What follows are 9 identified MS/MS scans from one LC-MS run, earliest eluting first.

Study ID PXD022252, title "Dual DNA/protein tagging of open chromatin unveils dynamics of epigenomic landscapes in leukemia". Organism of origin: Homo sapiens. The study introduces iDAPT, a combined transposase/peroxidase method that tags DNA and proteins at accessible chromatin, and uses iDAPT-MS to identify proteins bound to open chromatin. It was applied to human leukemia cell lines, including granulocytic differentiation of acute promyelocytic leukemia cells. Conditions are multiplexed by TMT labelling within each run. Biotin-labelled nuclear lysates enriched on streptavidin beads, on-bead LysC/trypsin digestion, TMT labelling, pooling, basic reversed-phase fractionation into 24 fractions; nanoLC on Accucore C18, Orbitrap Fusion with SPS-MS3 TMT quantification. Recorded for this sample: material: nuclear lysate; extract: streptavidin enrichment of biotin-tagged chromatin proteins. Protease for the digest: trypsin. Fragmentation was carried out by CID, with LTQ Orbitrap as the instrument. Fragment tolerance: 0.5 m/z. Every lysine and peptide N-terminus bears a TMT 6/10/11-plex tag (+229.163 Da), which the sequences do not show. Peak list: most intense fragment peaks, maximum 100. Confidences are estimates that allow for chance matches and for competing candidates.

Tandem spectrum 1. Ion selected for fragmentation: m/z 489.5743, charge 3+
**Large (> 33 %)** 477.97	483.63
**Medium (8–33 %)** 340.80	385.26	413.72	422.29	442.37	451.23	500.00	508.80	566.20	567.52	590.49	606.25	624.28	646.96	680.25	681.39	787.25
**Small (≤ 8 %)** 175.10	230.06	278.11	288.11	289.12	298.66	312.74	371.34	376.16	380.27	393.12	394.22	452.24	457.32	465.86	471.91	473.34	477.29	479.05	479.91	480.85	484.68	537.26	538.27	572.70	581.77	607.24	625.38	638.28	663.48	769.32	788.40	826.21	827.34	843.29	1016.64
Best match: YSGSYNDYLR 99%
Fragment matches:
* 483.63 = precursor-H2O³⁺
* 624.28 = b4
* 680.25 = y5
* 566.20 = y4
* 451.23 = y3
* 385.26 = b5-H2O²⁺
* 508.80 = b7²⁺
* 442.37 = b6-H2O²⁺
* 340.80 = y5²⁺
* 422.29 = y6²⁺
* 787.25 = b5
* 606.25 = b4-H2O
* 646.96 = b9²⁺
* 681.39 = y5 isotope
* 590.49 = b8²⁺
* 288.11 = y2
* 394.22 = b5²⁺
* 537.26 = b3
* 625.38 = b4 isotope
* 175.10 = y1
* 788.40 = b5 isotope
* 465.86 = y7²⁺
* 607.24 = b4-H2O isotope
* 393.12 = b1
* 843.29 = y6
* 538.27 = b3 isotope

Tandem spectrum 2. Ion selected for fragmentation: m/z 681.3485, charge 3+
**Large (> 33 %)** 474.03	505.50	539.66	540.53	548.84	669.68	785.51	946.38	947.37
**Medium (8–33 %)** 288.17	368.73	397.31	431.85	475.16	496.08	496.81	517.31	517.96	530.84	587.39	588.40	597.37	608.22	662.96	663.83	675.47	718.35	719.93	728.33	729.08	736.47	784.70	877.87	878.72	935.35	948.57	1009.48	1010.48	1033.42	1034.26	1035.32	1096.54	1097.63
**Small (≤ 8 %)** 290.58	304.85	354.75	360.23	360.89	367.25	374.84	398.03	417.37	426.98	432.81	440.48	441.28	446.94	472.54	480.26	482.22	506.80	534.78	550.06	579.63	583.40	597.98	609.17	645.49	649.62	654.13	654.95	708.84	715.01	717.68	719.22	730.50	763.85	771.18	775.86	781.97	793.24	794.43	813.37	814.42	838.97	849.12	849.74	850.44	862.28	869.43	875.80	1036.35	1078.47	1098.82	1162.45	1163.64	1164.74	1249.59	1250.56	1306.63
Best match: HLQQGSESPMMIGELR 99%
Fragment matches:
* 474.03 = y4 or y8²⁺
* 548.84 = b8²⁺
* 946.38 = y8
* 505.50 = b7²⁺
* 539.66 = b8-H2O²⁺
* 718.35 = y6
* 675.47 = precursor-H2O³⁺
* 1033.42 = y9
* 662.96 = b10²⁺
* 728.33 = b11²⁺
* 1096.54 = b8
* 608.22 = b3
* 587.39 = y5
* 517.31 = y9²⁺
* 368.73 = b4²⁺
* 397.31 = b5²⁺
* 877.87 = b14²⁺
* 784.70 = b12²⁺
* 1097.63 = b8 isotope
* 288.17 = y2
* 1009.48 = b7
* 597.37 = b9²⁺
* 736.47 = b4
* 609.17 = b3 isotope
* 367.25 = b1
* 793.24 = b5
* 480.26 = b2
* 1162.45 = y10
* 813.37 = b13²⁺
* 1249.59 = y11
* 1250.56 = y11 isotope
* 794.43 = b5 isotope
* 781.97 = y14²⁺
* 719.22 = y6 isotope

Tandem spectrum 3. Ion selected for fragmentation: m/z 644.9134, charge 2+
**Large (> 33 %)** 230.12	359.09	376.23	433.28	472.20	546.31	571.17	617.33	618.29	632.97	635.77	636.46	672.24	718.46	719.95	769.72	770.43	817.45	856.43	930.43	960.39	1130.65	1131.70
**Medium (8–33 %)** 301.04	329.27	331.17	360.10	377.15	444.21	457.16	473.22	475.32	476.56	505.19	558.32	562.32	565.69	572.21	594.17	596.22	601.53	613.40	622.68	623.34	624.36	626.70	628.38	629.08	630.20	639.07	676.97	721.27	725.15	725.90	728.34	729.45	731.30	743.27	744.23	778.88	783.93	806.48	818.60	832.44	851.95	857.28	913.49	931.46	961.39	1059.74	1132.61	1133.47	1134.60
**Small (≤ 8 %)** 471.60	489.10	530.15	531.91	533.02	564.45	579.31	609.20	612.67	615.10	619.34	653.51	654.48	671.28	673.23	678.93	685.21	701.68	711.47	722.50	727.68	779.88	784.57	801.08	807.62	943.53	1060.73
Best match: EIVTALGK 99%
Fragment matches:
* 718.46 = y5
* 376.23 = y1
* 433.28 = y2
* 571.17 = b3
* 817.45 = y6
* 359.09 = b1
* 635.77 = precursor-H2O²⁺
* 930.43 = y7
* 472.20 = b2
* 546.31 = y3
* 672.24 = b4
* 617.33 = y4
* 856.43 = b6
* 743.27 = b5
* 913.49 = b7
* 931.46 = y7 isotope
* 377.15 = y1 isotope
* 818.60 = y6 isotope
* 473.22 = b2 isotope
* 331.17 = a1
* 444.21 = a2
* 572.21 = b3 isotope
* 857.28 = b6 isotope
* 744.23 = b5 isotope
* 360.10 = b1 isotope
* 673.23 = b4 isotope

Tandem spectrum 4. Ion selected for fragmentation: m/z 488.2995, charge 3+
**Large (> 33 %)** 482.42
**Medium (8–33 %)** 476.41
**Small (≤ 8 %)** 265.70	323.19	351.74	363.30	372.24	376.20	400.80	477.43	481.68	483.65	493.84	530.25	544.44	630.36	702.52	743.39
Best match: VLTSLGDATK 90%
Fragment matches:
* 482.42 = precursor-H2O³⁺
* 544.44 = b9²⁺
* 376.20 = y1
* 351.74 = y5-H2O²⁺
* 743.39 = b5

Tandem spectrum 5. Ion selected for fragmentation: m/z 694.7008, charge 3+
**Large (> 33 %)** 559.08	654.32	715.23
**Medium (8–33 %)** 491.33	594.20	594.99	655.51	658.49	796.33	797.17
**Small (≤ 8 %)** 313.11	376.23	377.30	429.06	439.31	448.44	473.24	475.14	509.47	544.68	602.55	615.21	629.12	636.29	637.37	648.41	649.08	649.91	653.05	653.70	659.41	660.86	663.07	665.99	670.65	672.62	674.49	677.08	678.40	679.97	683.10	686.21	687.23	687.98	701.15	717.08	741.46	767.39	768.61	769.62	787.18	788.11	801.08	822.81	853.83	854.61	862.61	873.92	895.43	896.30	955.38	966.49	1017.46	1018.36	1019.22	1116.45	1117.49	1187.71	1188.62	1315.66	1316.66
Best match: QAWATDDVAQIYDK 99%
Fragment matches:
* 715.23 = b11²⁺
* 654.32 = y3
* 559.08 = b8²⁺
* 655.51 = y3 isotope
* 594.20 = b9²⁺
* 491.33 = y2
* 796.33 = b12²⁺
* 658.49 = b10²⁺
* 767.39 = y4
* 376.23 = y1
* 636.29 = y3-H2O
* 686.21 = b4
* 1116.45 = b8
* 895.43 = y5
* 1017.46 = b7
* 615.21 = b3
* 448.44 = y5²⁺
* 473.24 = y2-H2O
* 687.23 = b4 isotope
* 896.30 = y5 isotope
* 377.30 = y1 isotope

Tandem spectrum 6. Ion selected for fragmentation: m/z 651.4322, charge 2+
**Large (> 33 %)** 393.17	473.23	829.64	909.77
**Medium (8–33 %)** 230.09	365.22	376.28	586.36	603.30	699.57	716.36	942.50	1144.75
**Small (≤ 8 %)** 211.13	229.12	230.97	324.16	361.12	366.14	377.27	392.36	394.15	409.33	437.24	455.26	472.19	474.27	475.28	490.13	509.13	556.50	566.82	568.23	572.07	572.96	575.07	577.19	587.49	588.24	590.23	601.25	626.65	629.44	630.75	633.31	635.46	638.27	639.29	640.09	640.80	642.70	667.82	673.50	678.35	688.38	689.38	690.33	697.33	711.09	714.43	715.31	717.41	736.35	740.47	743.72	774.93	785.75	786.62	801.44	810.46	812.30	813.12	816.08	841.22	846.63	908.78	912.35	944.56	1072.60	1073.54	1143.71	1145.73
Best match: YPLLLPK 98%
Fragment matches:
* 909.77 = y6
* 473.23 = y2
* 393.17 = b1
* 829.64 = b5
* 716.36 = b4
* 365.22 = a1
* 586.36 = y3
* 376.28 = y1
* 603.30 = b3
* 699.57 = y4
* 474.27 = y2 isotope
* 394.15 = b1 isotope
* 688.38 = a4
* 717.41 = b4 isotope
* 377.27 = y1 isotope
* 587.49 = y3 isotope

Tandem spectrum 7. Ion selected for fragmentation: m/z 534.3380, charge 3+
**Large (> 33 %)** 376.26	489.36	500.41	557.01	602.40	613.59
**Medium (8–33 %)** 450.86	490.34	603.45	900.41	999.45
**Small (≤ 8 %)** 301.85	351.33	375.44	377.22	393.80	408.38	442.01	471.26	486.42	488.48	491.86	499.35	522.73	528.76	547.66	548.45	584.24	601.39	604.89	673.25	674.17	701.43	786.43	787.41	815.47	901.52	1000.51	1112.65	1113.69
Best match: DLSQILVNIK 98%
Fragment matches:
* 557.01 = b8²⁺
* 613.59 = b9²⁺
* 489.36 = y2
* 376.26 = y1
* 490.34 = y2 isotope
* 377.22 = y1 isotope
* 786.43 = b5
* 673.25 = b4
* 408.38 = y5²⁺
* 393.80 = b5²⁺
* 1112.65 = b8
* 787.41 = b5 isotope
* 674.17 = b4 isotope
* 1113.69 = b8 isotope

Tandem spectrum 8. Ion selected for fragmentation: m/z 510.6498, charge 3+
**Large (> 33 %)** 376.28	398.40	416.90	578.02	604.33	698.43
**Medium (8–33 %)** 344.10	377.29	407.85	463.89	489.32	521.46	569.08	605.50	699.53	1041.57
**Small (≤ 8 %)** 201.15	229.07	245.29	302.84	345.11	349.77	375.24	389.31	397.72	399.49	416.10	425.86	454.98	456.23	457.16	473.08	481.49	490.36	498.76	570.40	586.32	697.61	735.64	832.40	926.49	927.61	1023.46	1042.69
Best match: IILEPMDLK 99%
Fragment matches:
* 416.90 = y5²⁺
* 698.43 = b4
* 578.02 = b8²⁺
* 376.28 = y1
* 604.33 = y3
* 398.40 = b5²⁺
* 521.46 = b7²⁺
* 699.53 = b4 isotope
* 489.32 = y2
* 407.85 = y5-H2O²⁺
* 463.89 = b6²⁺
* 569.08 = b8-H2O²⁺
* 1041.57 = b7
* 377.29 = y1 isotope
* 605.50 = y3 isotope
* 1042.69 = b7 isotope
* 490.36 = y2 isotope
* 586.32 = y3-H2O
* 926.49 = b6
* 302.84 = y3²⁺
* 349.77 = b4²⁺
* 832.40 = y5
* 456.23 = b2
* 481.49 = y6²⁺
* 927.61 = b6 isotope

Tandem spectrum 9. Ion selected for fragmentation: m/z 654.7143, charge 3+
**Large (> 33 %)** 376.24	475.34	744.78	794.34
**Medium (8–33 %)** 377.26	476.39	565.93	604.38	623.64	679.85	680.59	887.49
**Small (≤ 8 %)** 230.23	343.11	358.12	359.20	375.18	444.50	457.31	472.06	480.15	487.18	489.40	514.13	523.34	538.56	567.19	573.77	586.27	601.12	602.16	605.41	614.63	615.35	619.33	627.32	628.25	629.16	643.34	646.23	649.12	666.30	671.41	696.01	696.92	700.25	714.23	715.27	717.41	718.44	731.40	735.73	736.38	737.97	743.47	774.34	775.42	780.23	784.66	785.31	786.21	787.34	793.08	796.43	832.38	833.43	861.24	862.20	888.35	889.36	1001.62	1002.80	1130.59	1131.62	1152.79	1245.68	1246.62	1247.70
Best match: LGNLFLNEDLEVK 99%
Fragment matches:
* 794.34 = b12²⁺
* 744.78 = b11²⁺
* 376.24 = y1
* 475.34 = y2
* 679.85 = b10²⁺
* 623.64 = b9²⁺
* 604.38 = y3
* 377.26 = y1 isotope
* 565.93 = b8²⁺
* 476.39 = y2 isotope
* 887.49 = b6
* 774.34 = b5
* 1245.68 = b9
* 627.32 = b4
* 1246.62 = b9 isotope
* 605.41 = y3 isotope
* 717.41 = y4
* 775.42 = b5 isotope
* 832.38 = y5
* 1001.62 = b7
* 1130.59 = b8
* 358.12 = y1-H2O
* 628.25 = b4 isotope
* 1131.62 = b8 isotope
* 457.31 = y2-H2O
* 1002.80 = b7 isotope
* 833.43 = y5 isotope
* 718.44 = y4 isotope